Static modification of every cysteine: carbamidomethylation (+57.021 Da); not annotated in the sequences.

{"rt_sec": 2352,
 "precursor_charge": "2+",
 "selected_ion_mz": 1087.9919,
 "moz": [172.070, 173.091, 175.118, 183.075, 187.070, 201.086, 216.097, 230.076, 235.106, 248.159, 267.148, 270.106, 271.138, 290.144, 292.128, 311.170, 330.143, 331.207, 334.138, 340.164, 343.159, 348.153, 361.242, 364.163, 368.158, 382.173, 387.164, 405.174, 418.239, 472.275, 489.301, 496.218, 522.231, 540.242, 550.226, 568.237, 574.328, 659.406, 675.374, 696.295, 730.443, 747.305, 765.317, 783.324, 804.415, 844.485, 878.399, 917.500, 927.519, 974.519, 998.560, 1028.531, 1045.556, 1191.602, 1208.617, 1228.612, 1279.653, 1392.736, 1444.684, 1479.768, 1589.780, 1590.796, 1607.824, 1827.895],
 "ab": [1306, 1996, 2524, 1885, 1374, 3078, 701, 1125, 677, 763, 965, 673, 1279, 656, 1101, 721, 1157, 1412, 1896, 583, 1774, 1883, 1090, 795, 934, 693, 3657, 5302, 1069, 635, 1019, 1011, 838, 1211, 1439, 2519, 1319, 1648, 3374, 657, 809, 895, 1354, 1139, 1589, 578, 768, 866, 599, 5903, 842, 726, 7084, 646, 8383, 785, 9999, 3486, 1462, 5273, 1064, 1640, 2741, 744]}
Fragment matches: 248.159: y2 | 361.242: y3 | 489.301: y4 | 659.406: y6 | 730.443: y7 | 844.485: y8 | 187.070: b2 | 334.138: b3 | 568.237: b5 | 472.275: y4-NH3 | 927.519: y9-CH4SO | 998.560: y10-CH4SO | 1228.612: y12-CH4SO | 1444.684: y14-CH4SO | 550.226: b5-H2O | 540.242: a5
Putative peptide: GEFFSVTDDDAM(+15.99)NAGLQLTK
Posterior probability: 90%
Other contenders: none close
Modifications: oxidation on M12; Elemental formula: C93H143N23O35S; Calculated monoisotopic mass: 2173.9838 Da; Mass error: -6.7 ppm; Bond coverage: 9 of 19; Measured neutral mass: 2173.969 Da

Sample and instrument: The biological material was derived from Flavobacterium johnsoniae UW101. Conditions of this sample: strain: UW101; material: soluble fraction; extract: SDS-PAGE gel bands, trypsin digest. Cleaved with trypsin. The instrument was Orbitrap Fusion Lumos.